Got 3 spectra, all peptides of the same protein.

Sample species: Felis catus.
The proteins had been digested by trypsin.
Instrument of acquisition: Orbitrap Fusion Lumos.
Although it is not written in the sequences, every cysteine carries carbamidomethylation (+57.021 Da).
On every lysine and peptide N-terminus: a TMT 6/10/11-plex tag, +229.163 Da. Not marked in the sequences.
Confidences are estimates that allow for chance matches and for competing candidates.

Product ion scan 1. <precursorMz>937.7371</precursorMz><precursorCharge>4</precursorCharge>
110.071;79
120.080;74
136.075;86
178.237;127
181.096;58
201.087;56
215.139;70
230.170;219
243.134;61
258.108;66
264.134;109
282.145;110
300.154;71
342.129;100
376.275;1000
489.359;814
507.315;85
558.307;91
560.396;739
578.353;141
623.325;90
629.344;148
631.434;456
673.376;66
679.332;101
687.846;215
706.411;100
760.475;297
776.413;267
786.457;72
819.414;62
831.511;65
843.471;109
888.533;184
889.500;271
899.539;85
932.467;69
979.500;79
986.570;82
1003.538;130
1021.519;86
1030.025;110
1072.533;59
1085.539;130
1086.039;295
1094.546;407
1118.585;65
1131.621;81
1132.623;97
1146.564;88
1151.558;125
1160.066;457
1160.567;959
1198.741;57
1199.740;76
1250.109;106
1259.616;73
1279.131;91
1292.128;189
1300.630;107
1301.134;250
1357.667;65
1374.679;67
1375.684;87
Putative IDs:
1. QAEAFLNNQEYVLAHTEMPTTLEGAEAAIK (secure, 99%)
Fragment matches: {"immonium H": 110.071, "immonium F": 120.080, "immonium Y": 136.075, "internal AE": 201.087, "internal TL": 215.139, "cleaved tag": 230.170, "internal LE": 243.134, "internal QE": 258.108, "internal PTT-H2O": 282.145, "internal PTT": 300.154, "y1": 376.275, "y2": 489.359, "b3": 558.307, "y3": 560.396, "b4": 629.344, "y4": 631.434, "y5": 760.475, "b5": 776.413, "y6": 831.511, "y7": 888.533, "b6": 889.500, "b15++": 979.500, "b7": 1003.538, "b16-NH3++": 1021.519, "b16++": 1030.025, "b17-H2O++": 1085.539, "b17-NH3++": 1086.039, "b17++": 1094.546, "b18-NH3++": 1151.558, "b18++": 1160.066, "b18++ 13C": 1160.567, "b20-H2O++": 1250.109, "b21-H2O++": 1300.630, "b21-NH3++": 1301.134, "b10-NH3": 1357.667, "b10": 1374.679, "b10 13C": 1375.684}
Probable second peptide in the scan: NLESLLSYPEDFACVHQAMK, 3+, precursor 937.48. Ions: y2 507.315, y3 578.353, b4 673.376, y4 706.411, b5 786.457, y5 843.471, b6 899.539, b7 986.570

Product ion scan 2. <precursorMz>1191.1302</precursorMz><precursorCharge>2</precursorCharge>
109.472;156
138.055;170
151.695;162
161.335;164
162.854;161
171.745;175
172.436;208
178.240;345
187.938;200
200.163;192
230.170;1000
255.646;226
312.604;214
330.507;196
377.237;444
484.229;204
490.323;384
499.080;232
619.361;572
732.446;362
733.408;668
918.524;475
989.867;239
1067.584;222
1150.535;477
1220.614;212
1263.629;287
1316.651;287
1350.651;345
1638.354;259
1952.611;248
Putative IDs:
1. FLQDCQELSLWINEK (secure, 99%)
Fragment matches: {"cleaved tag": 230.170, "b1": 377.237, "b2": 490.323, "y3": 619.361, "y4": 732.446, "b4": 733.408, "y5": 918.524, "b7": 1150.535, "b8": 1263.629, "b9": 1350.651}

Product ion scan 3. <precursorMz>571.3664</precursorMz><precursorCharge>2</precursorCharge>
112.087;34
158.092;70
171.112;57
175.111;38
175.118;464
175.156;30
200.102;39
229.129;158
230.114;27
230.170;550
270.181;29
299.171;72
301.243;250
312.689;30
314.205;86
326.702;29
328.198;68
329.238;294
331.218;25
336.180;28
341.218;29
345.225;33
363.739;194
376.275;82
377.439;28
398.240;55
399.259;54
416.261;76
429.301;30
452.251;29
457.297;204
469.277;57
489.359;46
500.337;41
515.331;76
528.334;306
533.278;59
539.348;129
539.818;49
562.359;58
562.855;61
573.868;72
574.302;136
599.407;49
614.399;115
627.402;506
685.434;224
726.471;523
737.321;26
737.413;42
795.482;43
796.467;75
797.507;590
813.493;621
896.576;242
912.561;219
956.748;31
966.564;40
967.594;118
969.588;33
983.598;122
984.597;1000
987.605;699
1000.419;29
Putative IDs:
1. VQAVVAVAR (secure, 99%)
Fragment matches: {"immonium R-NH3": 112.087, "y1-NH3": 158.092, "internal AV": 171.112, "y1": 175.118, "internal QA": 200.102, "y2-NH3": 229.129, "cleaved tag": 230.170, "internal AVV": 270.181, "internal QAV": 299.171, "a1": 301.243, "y3-NH3": 328.198, "b1": 329.238, "internal AVVA": 341.218, "y3": 345.225, "internal QAVV": 398.240, "y4": 416.261, "a2": 429.301, "b2": 457.297, "a3": 500.337, "y5": 515.331, "b3": 528.334, "prec-H2O++": 562.359, "prec-NH3++": 562.855, "a4": 599.407, "y6": 614.399, "b4": 627.402, "y7": 685.434, "b5": 726.471, "y8-NH3": 796.467, "b6": 797.507, "y8": 813.493, "b7": 896.576}

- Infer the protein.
  Spectrin beta chain (SPTBN1, A0ABI7VQT8).